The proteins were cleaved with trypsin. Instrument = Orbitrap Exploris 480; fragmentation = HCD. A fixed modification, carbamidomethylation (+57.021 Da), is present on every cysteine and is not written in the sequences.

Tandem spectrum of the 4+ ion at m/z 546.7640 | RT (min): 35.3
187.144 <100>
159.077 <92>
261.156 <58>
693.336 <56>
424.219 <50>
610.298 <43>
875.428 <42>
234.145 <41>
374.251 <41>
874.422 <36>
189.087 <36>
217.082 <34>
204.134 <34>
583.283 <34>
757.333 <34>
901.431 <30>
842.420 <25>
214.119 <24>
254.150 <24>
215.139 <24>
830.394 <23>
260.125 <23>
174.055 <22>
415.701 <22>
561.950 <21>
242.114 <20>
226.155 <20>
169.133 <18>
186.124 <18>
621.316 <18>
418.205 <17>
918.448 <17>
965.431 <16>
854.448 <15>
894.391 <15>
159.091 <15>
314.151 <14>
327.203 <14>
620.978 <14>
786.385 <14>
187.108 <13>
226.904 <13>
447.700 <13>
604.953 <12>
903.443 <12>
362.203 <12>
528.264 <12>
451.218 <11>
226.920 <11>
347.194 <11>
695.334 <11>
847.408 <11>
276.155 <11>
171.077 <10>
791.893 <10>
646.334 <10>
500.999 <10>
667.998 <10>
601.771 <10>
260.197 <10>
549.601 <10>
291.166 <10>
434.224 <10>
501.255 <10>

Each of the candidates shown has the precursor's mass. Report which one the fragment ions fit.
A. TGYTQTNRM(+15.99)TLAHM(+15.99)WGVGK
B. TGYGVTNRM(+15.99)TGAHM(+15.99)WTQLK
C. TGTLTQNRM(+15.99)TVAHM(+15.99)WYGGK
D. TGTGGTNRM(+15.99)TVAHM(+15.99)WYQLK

Candidate C. b and y ions with a match: 7 for A, 3 for B, 11 for C and 3 for D.

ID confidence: 99%
Peak annotations: 159.077 = b2 | 159.091 = imm(W) | 186.124 = y2-H2O | 187.108 = y2-NH3 | 204.134 = y2 | 242.114 = b3-H2O | 260.125 = b3 | 261.156 = y3 | 415.701 = y7-CH4SO 2+ | 424.219 = y4 | 447.700 = y7 2+ | 583.283 = y10 2+ | 610.298 = y5 | 693.336 = y6-CH4SO | 757.333 = y6 | 830.394 = y7-CH4SO | 854.448 = b8-H2O | 894.391 = y7 | 901.431 = y8-CH4SO | 965.431 = y8